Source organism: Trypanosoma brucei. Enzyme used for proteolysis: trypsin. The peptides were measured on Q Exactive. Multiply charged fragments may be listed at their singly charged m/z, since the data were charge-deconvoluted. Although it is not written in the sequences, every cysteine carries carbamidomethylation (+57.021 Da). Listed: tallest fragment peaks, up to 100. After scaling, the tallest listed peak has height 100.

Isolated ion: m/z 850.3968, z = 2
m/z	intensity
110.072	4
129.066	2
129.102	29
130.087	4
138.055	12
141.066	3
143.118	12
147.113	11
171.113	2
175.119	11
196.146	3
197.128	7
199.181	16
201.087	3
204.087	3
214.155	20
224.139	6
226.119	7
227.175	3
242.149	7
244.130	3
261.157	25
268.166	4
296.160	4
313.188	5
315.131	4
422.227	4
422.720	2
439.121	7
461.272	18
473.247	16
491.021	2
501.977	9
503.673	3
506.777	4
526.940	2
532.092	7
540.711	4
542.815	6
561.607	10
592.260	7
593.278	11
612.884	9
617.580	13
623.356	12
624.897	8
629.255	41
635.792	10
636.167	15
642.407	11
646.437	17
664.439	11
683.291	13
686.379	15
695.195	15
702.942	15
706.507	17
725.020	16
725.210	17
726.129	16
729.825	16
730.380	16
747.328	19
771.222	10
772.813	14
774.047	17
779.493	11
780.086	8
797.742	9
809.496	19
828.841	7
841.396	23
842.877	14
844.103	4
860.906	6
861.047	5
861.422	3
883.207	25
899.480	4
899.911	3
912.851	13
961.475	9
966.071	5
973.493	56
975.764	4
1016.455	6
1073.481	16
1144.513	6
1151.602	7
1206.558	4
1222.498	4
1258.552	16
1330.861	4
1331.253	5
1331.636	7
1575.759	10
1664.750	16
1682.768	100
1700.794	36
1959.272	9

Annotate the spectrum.
* 147.113 = y1 +K
* 261.157 = y2 +N
* 461.272 = y4 +SL
* 1016.455 = y9
* 1073.481 = y10 +G
* 1144.513 = y11 +A
* 1258.552 = y12 +N
* 729.825 = y14++ +AE
* 242.149 = b2 +QL
* 313.188 = b3 +A
* 129.102 = y1-H2O
* 130.087 = y1-NH3
* 244.130 = y2-NH3
* 224.139 = b2-H2O
* 296.160 = b3-NH3
* 1222.498 = b12-NH3
* 214.155 = a2
* 841.396 = precursor-H2O++
* 110.072 = H immonium

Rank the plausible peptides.
QLAENAGHDSTDSLNK
Est. probability: 99%
Next best: none found

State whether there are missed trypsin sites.
Missed cleavages: none.

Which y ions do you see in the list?
y1, y2, y4, y9, y10, y11, y12 and y14.

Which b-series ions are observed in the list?
b2 and b3.